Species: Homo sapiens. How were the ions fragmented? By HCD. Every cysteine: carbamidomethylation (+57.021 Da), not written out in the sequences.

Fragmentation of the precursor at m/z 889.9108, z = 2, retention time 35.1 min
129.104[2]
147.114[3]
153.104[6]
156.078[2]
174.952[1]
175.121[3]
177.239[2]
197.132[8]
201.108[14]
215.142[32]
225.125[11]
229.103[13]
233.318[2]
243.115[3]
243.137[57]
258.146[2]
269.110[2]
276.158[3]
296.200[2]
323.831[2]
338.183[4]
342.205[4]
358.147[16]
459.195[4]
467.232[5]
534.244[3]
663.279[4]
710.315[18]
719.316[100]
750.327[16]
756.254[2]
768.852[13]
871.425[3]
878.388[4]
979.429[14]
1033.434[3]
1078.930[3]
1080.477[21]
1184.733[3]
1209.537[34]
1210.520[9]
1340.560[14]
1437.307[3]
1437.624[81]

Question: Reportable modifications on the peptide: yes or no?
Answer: Modifications to report: none.

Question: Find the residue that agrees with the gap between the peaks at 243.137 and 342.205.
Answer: The spacing of 99.068 matches valine (V), whose residue mass is 99.068.

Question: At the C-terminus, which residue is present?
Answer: That is lysine (K).

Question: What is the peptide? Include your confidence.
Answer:
1. ELVPMETTQSEEEEK | 0.99

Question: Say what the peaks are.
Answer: 129.104 -> y1-H2O+, 147.114 -> y1+, 197.132 -> internal VP, 201.108 -> internal PM-CO, 215.142 -> a2+, 225.125 -> b2-H2O+, 229.103 -> internal PM, 243.137 -> b2+, 258.146 -> y2-H2O+, 276.158 -> y2+, 342.205 -> b3+, 358.147 -> internal PME, 459.195 -> internal PMET, 534.244 -> y4+, 663.279 -> y5+, 710.315 -> y12-H2O++, 719.316 -> y12++, 750.327 -> y6+, 768.852 -> y13++, 878.388 -> y7+, 979.429 -> y8+, 1080.477 -> y9+, 1209.537 -> y10+, 1340.560 -> y11+, 1437.624 -> y12+

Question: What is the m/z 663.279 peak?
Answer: Assignment for m/z 663.279: y5+, i.e. the last 5 residues (EEEEK), charge 1+.